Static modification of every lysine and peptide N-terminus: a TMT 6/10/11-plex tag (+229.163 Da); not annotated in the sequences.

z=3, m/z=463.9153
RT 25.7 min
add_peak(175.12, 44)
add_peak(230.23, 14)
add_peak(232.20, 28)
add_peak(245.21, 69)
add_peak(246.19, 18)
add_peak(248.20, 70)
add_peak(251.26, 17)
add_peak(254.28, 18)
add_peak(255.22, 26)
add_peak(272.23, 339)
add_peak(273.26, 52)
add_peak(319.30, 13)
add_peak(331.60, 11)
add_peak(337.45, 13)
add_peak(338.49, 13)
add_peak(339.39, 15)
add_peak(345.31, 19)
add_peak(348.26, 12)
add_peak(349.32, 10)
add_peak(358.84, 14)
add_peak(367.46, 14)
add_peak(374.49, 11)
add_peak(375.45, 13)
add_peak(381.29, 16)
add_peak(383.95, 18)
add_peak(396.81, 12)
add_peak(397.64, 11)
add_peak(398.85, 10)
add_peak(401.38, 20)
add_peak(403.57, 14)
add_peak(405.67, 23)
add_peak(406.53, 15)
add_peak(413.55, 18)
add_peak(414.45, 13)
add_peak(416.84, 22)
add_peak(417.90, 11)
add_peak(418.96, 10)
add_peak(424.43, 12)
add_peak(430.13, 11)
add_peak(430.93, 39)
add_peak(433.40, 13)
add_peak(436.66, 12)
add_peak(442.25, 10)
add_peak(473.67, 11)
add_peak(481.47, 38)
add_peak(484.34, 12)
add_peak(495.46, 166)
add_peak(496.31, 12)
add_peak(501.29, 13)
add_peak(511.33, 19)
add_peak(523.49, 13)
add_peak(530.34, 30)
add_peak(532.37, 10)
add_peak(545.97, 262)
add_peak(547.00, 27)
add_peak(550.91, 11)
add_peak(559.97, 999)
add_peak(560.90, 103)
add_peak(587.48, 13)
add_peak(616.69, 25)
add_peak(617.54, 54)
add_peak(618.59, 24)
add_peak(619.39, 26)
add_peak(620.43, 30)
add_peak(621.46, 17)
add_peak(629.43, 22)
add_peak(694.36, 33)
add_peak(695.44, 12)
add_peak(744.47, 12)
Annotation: y1+ +R at 175.12, y2+ +P at 272.23, y3+ +E at 401.38, y4+ +E at 530.34, y5+ +V at 629.43, b5++ at 430.93, b6++ +E at 495.46, b7++ +E at 559.97, y2-NH3+ at 255.22
Best candidate: DRPYVEEPR
Assignment confidence: 99%
Modified residues: only the fixed ones; Precursor mass error: -0.8 ppm; Matched intensity: 53%; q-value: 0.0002; Taxon: Homo sapiens; Measured neutral mass: 1388.724 Da; Residues whose order the peaks leave open: D1-Y4

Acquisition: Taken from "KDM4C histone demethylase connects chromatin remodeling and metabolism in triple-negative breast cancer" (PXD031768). The material is from Homo sapiens. The proteins had been digested by trypsin. Acquisition: CID on LTQ Orbitrap Velos. MS2 resolution: low (0.5 m/z tolerance).